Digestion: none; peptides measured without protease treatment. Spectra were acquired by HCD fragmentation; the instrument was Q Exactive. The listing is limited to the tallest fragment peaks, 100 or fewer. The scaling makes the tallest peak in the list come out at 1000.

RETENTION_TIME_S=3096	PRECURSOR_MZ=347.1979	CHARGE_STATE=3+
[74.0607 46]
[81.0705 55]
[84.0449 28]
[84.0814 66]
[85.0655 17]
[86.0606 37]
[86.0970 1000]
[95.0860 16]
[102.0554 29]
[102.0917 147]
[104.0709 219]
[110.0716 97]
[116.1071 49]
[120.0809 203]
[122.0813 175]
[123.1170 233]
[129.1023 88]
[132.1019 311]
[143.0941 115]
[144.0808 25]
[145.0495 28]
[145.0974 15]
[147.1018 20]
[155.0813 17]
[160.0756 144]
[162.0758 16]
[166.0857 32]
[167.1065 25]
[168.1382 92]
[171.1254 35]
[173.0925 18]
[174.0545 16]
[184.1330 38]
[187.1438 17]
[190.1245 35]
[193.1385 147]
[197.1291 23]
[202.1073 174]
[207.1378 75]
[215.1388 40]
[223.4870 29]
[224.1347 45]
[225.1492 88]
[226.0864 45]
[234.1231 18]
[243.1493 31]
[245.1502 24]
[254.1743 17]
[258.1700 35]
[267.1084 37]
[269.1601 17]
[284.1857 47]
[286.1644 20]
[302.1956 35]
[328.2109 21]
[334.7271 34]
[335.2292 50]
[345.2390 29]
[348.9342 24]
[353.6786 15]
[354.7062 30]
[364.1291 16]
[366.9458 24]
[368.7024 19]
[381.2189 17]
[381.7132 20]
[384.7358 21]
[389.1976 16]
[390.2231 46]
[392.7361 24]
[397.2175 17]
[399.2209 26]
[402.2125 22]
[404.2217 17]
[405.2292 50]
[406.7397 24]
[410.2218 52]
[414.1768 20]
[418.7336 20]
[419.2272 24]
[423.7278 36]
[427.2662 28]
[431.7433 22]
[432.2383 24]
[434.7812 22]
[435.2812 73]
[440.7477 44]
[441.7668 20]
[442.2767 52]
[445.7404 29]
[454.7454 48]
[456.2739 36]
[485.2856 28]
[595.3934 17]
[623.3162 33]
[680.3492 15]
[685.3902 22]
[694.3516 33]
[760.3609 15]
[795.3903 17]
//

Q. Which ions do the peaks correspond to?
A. 74.0607 = imm T, 84.0449 = imm E-H2O, 84.0814 = imm K-NH3, 86.0970 = imm L/I, 102.0554 = imm E, 110.0716 = imm H, 132.1019 = y_1, 267.1084 = b_2, 368.7024 = b_6^2, 410.2218 = b_7-H2O^2, 419.2272 = b_7^2, 445.7404 = b_8-H2O^2, 454.7454 = b_8^2, 623.3162 = b_5

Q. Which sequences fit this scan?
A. {"HEKVELTAL": "fairly confident, 95%"}

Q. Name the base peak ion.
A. The signal at m/z 86.0970 corresponds to imm L/I, namely the immonium ion of leucine or isoleucine.